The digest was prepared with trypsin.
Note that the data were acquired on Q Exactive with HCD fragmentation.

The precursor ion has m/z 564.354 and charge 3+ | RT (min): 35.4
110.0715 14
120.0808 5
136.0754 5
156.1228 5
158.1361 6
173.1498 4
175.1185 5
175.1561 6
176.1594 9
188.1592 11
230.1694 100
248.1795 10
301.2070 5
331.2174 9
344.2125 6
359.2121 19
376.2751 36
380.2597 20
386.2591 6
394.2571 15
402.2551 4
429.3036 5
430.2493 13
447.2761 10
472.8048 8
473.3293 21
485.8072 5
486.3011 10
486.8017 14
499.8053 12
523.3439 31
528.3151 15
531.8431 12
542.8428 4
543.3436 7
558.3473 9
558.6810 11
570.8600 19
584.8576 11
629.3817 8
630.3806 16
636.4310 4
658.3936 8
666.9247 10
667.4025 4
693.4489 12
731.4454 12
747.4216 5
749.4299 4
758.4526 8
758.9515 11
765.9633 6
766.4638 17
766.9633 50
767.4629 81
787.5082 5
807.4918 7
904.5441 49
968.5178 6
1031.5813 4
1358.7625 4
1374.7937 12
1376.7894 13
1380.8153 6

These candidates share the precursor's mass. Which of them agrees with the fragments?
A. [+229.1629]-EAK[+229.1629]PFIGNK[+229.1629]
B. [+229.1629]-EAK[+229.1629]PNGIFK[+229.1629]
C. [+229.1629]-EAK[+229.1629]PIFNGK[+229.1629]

Option B, [+229.1629]-EAK[+229.1629]PNGIFK[+229.1629].

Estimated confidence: near certain
Peak labels:
ion	m/z
y1	376.2751
y2	523.3439
y3	636.4310
y4	693.4489
y5	807.4918
y6	904.5441
y8²⁺	666.9247
b1	359.2121
b2	430.2493
b3	787.5082
b3²⁺	394.2571
b5²⁺	499.8053
b6²⁺	528.3151
b7²⁺	584.8576
b8²⁺	658.3936
a1	331.2174
a2	402.2551
prec-H2O³⁺	558.3473
prec-NH3³⁺	558.6810
F immonium	120.0808
tag ion	230.1694